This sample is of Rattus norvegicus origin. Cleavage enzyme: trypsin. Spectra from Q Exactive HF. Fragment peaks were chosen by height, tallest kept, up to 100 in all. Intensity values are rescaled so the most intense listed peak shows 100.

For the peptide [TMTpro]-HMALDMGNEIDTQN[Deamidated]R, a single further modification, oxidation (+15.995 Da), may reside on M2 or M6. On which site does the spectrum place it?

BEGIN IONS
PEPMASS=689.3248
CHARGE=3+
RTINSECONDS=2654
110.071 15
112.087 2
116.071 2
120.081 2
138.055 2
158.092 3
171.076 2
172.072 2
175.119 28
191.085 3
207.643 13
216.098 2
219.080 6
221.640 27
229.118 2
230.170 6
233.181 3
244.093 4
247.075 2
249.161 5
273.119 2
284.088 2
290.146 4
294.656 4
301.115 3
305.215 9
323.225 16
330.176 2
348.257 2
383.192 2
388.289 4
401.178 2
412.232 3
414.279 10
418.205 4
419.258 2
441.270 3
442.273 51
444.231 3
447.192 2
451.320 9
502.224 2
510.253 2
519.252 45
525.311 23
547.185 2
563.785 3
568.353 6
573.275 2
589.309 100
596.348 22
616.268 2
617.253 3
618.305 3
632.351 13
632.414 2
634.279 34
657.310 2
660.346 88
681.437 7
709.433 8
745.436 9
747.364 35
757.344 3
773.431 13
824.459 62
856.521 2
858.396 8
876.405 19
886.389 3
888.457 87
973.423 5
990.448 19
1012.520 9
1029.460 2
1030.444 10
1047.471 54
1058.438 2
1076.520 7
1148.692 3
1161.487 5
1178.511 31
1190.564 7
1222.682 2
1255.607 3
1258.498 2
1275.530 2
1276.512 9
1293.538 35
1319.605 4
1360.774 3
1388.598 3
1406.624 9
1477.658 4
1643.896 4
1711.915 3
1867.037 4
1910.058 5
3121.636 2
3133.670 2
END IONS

Position of the modification: M2. Written out: [TMTpro]-HM[Oxidation]ALDMGNEIDTQN[Deamidated]R. Take b2 at 589.309, b3 at 660.346 and b5 at 888.457: this evidence fits M2 and not M6.

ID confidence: 0.99
What each peak is: y1 at 175.119, y2 at 290.146, y3 at 418.205, y4 at 519.252, y5 at 634.279, y6 at 747.364, y7 at 876.405, y8 at 990.448, y9 at 1047.471, y10 at 1178.511, y11 at 1293.538, y12 at 1406.624, y13 at 1477.658, b1 at 442.273, b1²⁺ at 221.640, b2 at 589.309, b3 at 660.346, b4 at 773.431, b5 at 888.457, b6²⁺ at 510.253, b7 at 1076.520, b8 at 1190.564, b9 at 1319.605, y1-NH3 at 158.092, y2-NH3 at 273.119, y3-NH3 at 401.178, y4-NH3 at 502.224, y5-H2O at 616.268, y5-NH3 at 617.253, y7-H2O at 858.396, y8-NH3 at 973.423, y9-H2O at 1029.460, y9-NH3 at 1030.444, y10-NH3 at 1161.487, y11-H2O at 1275.530, y11-NH3 at 1276.512, b2-CH4SO at 525.311, b3-CH4SO at 596.348, b4-CH4SO at 709.433, b5-CH4SO at 824.459, b7-CH4SO at 1012.520, b9-CH4SO at 1255.607, a1 at 414.279, a3 at 632.351, a4 at 745.436, internal GN at 172.072, internal M[Oxidation]A-CO at 191.085, internal NE-CO at 216.098, internal M[Oxidation]A at 219.080, internal LD at 229.118, internal NE at 244.093, internal DM at 247.075, internal GNE at 301.115, internal M[Oxidation]ALD at 447.192, Imm-H at 110.071, Imm-R-NH3 at 112.087, cleaved tag at 305.215